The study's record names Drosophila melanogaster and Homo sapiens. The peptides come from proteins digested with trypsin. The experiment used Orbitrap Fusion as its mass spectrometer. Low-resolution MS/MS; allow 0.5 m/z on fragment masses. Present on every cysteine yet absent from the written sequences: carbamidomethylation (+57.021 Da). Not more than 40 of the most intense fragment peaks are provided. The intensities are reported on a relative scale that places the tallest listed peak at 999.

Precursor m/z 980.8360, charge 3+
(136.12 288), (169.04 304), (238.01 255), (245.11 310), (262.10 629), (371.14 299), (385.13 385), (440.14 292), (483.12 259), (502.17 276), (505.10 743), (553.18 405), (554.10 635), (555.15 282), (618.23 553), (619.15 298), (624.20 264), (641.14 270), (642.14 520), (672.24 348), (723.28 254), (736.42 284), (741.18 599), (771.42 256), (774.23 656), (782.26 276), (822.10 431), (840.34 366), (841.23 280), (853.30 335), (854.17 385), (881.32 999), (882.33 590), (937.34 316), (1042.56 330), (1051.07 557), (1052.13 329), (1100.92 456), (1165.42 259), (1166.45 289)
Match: DSPASLAVVPFSAVGITYNNYGVLGWSR (prob. 90%)
Modifications: none
Theoretical neutral mass: 2939.4818 Da
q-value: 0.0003
Protein match: RNA helicase (fs(1)Yb, A0A075BHV8)
Protein positions: 335-362
Protein's organism: Drosophila melanogaster
Neutral mass: 2939.486 Da
Residues whose order the peaks leave open: D1-A7, P10-Y18, N19-Y21, G22-V23, G25-W26, S27-R28
Peaks accounted for:
* 136.12 = imm Y
* 262.10 = y2
* 371.14 = b4 or b8++
* 440.14 = b5-H2O
* 505.10 = y4
* 618.23 = y5
* 619.15 = y5 iso1
* 624.20 = b7-H2O
* 642.14 = b7
* 723.28 = b8-H2O
* 741.18 = b8
* 774.23 = y7
* 840.34 = b9
* 937.34 = y8 or b10
* 1051.07 = y19++
* 1100.92 = y20++
* 1165.42 = y10